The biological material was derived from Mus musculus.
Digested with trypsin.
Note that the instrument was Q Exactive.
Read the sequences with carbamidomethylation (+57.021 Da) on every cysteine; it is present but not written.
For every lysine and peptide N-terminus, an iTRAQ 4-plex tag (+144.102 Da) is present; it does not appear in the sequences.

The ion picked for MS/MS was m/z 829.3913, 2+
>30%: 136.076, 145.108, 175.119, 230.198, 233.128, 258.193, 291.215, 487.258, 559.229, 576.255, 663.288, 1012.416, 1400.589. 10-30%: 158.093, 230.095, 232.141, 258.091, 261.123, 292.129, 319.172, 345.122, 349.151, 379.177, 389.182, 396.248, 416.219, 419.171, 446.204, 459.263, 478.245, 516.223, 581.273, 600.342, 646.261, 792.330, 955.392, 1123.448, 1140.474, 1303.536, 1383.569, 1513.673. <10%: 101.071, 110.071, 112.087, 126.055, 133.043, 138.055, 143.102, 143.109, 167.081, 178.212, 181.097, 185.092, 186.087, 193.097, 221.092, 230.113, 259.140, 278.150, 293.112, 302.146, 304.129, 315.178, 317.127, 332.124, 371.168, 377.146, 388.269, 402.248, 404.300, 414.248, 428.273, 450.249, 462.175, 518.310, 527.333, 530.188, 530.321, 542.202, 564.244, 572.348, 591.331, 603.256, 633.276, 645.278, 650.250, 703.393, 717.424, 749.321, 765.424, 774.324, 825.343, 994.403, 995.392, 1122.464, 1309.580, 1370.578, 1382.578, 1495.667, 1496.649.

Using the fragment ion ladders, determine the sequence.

The precursor ion at m/z 829.3913 carries charge 2+, so its neutral mass is 1656.768 Da.

y ions: C-terminus first, starting mass water plus a proton (19.018):
y1 175.119: +156.101 = R
y2 232.141: +57.022 = G
y3 319.172: +87.031 = S
y5 576.255: +257.083 = maybe C(+57.02) + P, or E + Q; order not shown
y6 663.288: +87.033 = S
y7 792.330: +129.042 = E
y8 955.392: +163.062 = Y
y9 1012.416: +57.024 = G
y10 1140.474: +128.058 = Q
y11 1303.536: +163.062 = Y
y12 1400.589: +97.053 = P
Intact peptide (MH+) less the final y ion: 257.19 = L/I with the terminal +144.10

Series: b; read from: N-terminus; start: a proton (1.007):
b1 258.193: +257.186 = L/I with the terminal +144.10
b3 518.310: +260.117 = maybe L/I + M(+15.99), or P + Y; order not shown
b5 703.393: +185.083 = maybe A + N, or G + Q; order not shown

Putting the steps together: LPYQGYES(257.083 Da)SGR. This is not a full sequence. Leu and Ile weigh the same, so both are written L.

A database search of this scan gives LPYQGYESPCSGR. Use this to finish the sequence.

257.083 = PC(+57.02) (calculated 257.083)
Whole peptide: calculated 1656.769 Da, measured 1656.768.

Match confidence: 99%
Explained peaks:
* 101.071 = Imm-Q
* 112.087 = Imm-R-17
* 133.043 = Imm-C(cam)
* 136.076 = Imm-Y
* 145.108 = cleaved tag
* 158.093 = y1-17
* 167.081 = internal SP-18
* 175.119 = y1
* 185.092 = internal SP
* 186.087 = internal QG
* 193.097 = internal GY-28
* 221.092 = internal GY
* 230.095 = internal PC-28
* 230.198 = a1
* 232.141 = y2
* 233.128 = internal PY-28
* 258.091 = internal PC
* 258.193 = b1
* 261.123 = internal PY
* 292.129 = internal YQ
* 293.112 = internal YE
* 302.146 = y3-17
* 319.172 = y3
* 345.122 = internal SPC
* 349.151 = internal YQG
* 389.182 = internal PYQ
* 446.204 = internal PYQG
* 462.175 = y4-17
* 518.310 = b3
* 559.229 = y5-17
* 576.255 = y5
* 645.278 = y6-18
* 646.261 = y6-17
* 663.288 = y6
* 703.393 = b5
* 774.324 = y7-18
* 792.330 = y7
* 955.392 = y8
* 994.403 = y9-18
* 995.392 = y9-17
* 1012.416 = y9
* 1122.464 = y10-18
* 1123.448 = y10-17
* 1140.474 = y10
* 1303.536 = y11
* 1382.578 = y12-18
* 1383.569 = y12-17
* 1400.589 = y12